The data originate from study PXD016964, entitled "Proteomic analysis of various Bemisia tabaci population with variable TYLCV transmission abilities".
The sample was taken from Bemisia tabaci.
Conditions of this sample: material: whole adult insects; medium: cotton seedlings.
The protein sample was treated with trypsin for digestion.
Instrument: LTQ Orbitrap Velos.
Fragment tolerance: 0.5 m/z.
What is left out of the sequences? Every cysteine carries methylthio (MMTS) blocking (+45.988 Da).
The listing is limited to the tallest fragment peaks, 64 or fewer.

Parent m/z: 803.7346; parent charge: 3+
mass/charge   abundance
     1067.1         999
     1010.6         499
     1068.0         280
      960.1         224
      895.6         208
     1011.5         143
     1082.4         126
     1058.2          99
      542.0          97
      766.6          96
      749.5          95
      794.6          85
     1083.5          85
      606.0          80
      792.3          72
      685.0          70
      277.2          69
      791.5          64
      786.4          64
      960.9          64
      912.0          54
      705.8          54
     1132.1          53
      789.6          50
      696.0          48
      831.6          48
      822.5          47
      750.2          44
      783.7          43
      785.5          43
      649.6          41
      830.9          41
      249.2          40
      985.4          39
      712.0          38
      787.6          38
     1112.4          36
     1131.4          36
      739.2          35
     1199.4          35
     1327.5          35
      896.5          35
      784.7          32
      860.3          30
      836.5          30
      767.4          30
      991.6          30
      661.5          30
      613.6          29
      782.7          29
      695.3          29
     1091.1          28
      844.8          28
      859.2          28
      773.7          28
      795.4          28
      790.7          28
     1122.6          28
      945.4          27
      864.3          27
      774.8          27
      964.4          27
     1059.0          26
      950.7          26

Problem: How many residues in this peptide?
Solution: Its length is 20 residues.

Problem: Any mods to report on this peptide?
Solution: Negative.

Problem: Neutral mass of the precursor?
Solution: Applying (m/z − 1.00728) × 3 yields 2408.182 Da.

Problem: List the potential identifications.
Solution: FELTEEEYASKPYTVQSFLK 99%

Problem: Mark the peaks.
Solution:
| m/z | ion |
|---|---|
| 1067.1 | y18++ |
| 1010.6 | y17++ |
| 960.1 | y16++ |
| 895.6 | y15++ |
| 1082.4 | y9+ |
| 1058.2 | y18-H2O++ |
| 542.0 | y9++ |
| 766.6 | y13++ |
| 749.5 | b6+ |
| 794.6 | b13++ |
| 1083.5 | y9+ isotope |
| 606.0 | y10++ |
| 685.0 | y12++ |
| 277.2 | b2+ |
| 822.5 | y7+ |
| 649.6 | y11++ |
| 249.2 | a2+ |

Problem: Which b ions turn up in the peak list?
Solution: b2, b6 and b13.

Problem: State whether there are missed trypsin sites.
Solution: No, none.

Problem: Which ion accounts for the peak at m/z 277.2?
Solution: For m/z 277.2, the assignment is b2+: the first 2 residues (FE), charge 1+.